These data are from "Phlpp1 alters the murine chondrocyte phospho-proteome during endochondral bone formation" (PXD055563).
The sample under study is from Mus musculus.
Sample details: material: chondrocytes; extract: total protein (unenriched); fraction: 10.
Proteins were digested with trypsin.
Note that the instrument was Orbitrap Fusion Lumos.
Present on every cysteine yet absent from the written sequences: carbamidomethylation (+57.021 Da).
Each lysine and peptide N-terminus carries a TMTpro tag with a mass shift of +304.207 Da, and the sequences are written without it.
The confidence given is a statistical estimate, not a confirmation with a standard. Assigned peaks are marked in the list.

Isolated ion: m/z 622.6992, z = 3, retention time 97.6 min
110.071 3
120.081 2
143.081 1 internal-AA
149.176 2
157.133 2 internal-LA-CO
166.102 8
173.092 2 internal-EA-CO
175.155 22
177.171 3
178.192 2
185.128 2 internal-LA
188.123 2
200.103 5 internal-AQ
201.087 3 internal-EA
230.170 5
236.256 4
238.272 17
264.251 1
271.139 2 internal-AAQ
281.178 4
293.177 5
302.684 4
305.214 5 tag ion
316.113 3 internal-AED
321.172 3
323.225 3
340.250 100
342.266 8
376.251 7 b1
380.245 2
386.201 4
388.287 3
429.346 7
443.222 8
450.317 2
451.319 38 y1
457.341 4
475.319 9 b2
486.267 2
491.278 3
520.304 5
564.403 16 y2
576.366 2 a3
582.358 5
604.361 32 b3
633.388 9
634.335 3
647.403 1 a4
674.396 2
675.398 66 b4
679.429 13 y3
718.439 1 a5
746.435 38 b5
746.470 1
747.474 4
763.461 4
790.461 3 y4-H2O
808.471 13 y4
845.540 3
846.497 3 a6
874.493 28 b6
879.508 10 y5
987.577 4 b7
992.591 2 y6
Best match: AVEAAQLAEDLK
Confidence: 99%
PTMs: only the fixed ones
Elemental formula: C70[13C]14H142N16[15N]4O26
Mass error: +0.1 ppm
Share of listed intensity explained: 54%
Bond coverage: 11 of 11
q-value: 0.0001
Protein: E3 ubiquitin-protein ligase BRE1B (Rnf40, Q3U319)
Location: 863-874
Organism: Mus musculus
Precursor neutral mass: 1865.076 Da
Order taken from the database: none